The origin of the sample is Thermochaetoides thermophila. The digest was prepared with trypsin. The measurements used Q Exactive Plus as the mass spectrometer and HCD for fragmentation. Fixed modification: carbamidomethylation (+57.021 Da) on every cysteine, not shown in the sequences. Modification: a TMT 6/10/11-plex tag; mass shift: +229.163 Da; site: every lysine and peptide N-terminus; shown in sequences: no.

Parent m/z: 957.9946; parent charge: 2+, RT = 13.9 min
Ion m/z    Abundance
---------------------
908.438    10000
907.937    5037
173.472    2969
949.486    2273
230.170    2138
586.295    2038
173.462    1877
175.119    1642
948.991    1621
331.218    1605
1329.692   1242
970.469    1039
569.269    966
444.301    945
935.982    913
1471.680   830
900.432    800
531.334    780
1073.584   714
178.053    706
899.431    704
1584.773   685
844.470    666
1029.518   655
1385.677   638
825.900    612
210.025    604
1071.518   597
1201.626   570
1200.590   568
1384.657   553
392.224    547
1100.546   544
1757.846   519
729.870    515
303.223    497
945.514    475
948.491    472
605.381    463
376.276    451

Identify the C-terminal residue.
It is arginine (R).

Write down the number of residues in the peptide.
17 residues long.

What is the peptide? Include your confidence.
TLSGQQTGAQQPGGAER (confidence 0.99)

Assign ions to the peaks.
175.12 (y1 +R), 586.30 (y6), 970.47 (y10), 1071.52 (y11 +T), 1384.66 (y14 +GQQ), 1471.68 (y15 +S), 1584.77 (y16 +L), 331.22 (b1 +T), 444.30 (b2 +L), 531.33 (b3 +S), 844.47 (b6 +GQQ), 945.51 (b7 +T), 1073.58 (b9 +GA), 1201.63 (b10 +Q), 1329.69 (b11 +Q), 569.27 (y6-NH3), 303.22 (a1), 948.99 (prec-H2O++), 949.49 (prec-NH3++), 230.17 (tag ion)

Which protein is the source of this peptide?
Replication protein A subunit (CTHT_0051760, G0SDH1, Chaetomium thermophilum), residues 37 to 53.

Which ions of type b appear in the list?
b1, b2, b3, b6, b7, b9, b10 and b11.